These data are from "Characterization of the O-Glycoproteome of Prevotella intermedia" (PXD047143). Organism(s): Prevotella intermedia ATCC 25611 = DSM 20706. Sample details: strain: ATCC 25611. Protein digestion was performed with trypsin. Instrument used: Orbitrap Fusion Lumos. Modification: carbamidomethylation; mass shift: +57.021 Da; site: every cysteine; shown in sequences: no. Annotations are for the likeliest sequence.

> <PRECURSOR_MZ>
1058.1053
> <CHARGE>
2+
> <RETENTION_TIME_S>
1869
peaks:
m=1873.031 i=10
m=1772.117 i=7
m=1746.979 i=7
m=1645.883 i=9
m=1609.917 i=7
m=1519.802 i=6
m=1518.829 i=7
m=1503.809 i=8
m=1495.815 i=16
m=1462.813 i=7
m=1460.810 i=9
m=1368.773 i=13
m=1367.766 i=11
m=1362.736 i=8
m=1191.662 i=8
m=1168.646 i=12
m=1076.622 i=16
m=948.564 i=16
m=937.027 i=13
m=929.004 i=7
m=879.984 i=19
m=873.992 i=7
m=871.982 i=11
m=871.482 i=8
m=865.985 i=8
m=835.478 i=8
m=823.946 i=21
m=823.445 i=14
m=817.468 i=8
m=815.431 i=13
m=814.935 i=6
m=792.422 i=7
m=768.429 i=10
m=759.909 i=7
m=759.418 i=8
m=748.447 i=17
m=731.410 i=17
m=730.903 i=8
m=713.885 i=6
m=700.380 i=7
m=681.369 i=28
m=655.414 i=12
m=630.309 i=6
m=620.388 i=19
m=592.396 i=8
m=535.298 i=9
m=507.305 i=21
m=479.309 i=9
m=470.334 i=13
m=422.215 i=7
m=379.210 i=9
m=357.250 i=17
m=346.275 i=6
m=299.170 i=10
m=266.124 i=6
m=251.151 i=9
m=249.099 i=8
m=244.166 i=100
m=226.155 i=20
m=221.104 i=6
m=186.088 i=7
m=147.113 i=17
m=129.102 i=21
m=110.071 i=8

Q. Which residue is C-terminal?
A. K, lysine.

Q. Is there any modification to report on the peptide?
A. None.

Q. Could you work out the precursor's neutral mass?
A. That works out to 2114.196 Da: (m/z − 1.00728) × 2.

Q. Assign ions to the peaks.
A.
147.113,y1+ +K
244.166,y2+ +P
357.250,y3+ +L
470.334,y4+ +L
655.414,y6+ +GQ
1367.766,y13+
1495.815,y14+ +Q
507.305,b4+
620.388,b5+ +L
748.447,b6+ +Q
835.478,b7+ +S
948.564,b8+ +L
1076.622,b9+ +Q
681.369,b12++ +NGN
1460.810,b13+ +V
730.903,b13++
759.418,b14++ +G
1645.883,b15+ +Q
823.445,b15++
879.984,b16++ +L
129.102,y1-H2O+
226.155,y2-H2O+
929.004,y17-NH3++
817.468,b7-H2O+
814.935,b15-NH3++
479.309,a4+
592.396,a5+
186.088,int. GQ
251.151,int. HL
266.124,int. QH
299.170,int. GQL
379.210,int. QHL
110.071,imm(H)
823.946,b15++ isotope
1368.773,y13+ isotope

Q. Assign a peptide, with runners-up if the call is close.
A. LKQHLQSLQNGNVGQLLPK
Posterior probability: 0.99